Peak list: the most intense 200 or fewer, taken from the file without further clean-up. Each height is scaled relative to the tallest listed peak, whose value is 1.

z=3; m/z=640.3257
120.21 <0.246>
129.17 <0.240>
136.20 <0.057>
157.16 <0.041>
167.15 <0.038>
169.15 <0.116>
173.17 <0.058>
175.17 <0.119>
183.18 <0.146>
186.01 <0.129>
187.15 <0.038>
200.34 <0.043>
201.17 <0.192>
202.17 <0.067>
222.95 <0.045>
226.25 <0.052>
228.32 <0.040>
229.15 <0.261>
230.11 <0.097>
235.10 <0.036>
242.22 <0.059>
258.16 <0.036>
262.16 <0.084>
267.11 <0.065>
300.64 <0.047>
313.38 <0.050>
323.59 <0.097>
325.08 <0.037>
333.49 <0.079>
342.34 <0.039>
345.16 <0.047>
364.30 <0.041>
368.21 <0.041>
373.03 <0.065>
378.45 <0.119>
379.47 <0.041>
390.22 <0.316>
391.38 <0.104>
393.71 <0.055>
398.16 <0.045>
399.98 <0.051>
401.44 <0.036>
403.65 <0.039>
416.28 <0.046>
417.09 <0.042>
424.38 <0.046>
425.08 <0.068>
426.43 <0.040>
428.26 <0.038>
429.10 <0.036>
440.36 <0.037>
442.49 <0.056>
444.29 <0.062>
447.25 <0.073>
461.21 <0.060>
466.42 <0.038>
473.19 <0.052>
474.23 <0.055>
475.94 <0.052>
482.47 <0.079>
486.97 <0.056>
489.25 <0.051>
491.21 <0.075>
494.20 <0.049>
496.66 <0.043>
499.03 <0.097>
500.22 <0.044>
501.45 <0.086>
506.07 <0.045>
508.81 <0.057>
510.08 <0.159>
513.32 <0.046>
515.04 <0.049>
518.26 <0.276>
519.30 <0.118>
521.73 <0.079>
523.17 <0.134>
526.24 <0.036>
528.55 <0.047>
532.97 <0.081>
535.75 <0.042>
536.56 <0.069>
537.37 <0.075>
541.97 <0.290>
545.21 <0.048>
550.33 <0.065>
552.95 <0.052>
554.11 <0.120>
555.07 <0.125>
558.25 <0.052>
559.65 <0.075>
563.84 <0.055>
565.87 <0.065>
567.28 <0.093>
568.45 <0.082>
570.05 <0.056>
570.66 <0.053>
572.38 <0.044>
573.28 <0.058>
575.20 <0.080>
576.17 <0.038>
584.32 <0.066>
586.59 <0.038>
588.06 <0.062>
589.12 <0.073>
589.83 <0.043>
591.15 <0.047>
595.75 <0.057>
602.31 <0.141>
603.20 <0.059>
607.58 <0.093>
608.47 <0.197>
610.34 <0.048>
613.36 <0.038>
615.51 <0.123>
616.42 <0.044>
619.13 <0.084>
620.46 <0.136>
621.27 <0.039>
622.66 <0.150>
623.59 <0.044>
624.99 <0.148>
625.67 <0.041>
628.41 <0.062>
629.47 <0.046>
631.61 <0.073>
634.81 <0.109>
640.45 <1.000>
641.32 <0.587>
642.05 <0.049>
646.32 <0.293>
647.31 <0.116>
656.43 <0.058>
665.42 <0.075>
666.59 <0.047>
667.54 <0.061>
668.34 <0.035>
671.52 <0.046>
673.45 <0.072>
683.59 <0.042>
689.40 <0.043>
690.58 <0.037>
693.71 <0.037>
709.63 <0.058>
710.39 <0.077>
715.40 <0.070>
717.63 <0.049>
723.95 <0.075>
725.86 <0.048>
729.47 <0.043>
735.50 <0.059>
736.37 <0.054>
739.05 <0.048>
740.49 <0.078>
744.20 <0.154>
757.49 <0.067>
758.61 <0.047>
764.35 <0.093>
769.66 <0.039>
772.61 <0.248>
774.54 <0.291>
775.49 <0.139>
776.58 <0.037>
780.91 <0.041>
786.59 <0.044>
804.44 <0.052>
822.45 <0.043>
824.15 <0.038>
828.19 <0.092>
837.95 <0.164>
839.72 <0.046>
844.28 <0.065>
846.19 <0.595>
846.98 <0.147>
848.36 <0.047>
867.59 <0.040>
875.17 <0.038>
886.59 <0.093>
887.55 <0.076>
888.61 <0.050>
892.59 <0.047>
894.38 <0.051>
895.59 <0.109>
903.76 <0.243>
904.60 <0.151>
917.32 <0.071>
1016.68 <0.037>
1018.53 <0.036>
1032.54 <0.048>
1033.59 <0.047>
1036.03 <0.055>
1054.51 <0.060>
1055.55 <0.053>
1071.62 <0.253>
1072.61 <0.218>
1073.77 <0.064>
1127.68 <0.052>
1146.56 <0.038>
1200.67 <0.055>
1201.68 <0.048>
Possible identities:
  IDFGGTKEPSIQQQGASR - 99%
PTMs: none
Formula: C81H131N25O29
Theoretical neutral mass: 1917.9545 Da
Precursor mass error: +0.4 ppm
Intensity explained: 26%
Organism: Methylorubrum extorquens
Peak labels:
m/z 846.19: y(16)²⁺
m/z 390.22: y(4)
m/z 646.32: y(6)
m/z 774.54: y(7)
m/z 518.26: y(5)
m/z 229.15: b(2)
m/z 1071.62: y(10)
m/z 772.61: y(15)²⁺
m/z 120.21: Imm-F
m/z 903.76: y(17)²⁺
m/z 1072.61: y(10) iso1
m/z 201.17: a(2)
m/z 744.20: y(14)²⁺
m/z 775.49: y(7) iso1
m/z 175.17: y(1)
m/z 519.30: y(5) iso1
m/z 647.31: y(6) iso1
m/z 391.38: y(4) iso1
m/z 262.16: y(2)
m/z 715.40: y(13)²⁺
m/z 536.56: y(10)²⁺
m/z 1200.67: y(11)
m/z 1032.54: b(10)
m/z 1201.68: y(11) iso1
m/z 848.36: b(8)
m/z 157.16: y(1)-H2O

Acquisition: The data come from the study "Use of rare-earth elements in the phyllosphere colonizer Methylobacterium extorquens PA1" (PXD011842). Sampled organism(s): Methylorubrum extorquens PA1. Experimental condition: strain: PA1; material: bacterial cells. Enzyme used for proteolysis: trypsin. For these measurements the instrument was Orbitrap Fusion and fragmentation was done by HCD. Fragment m/z values are accurate only to about 0.5.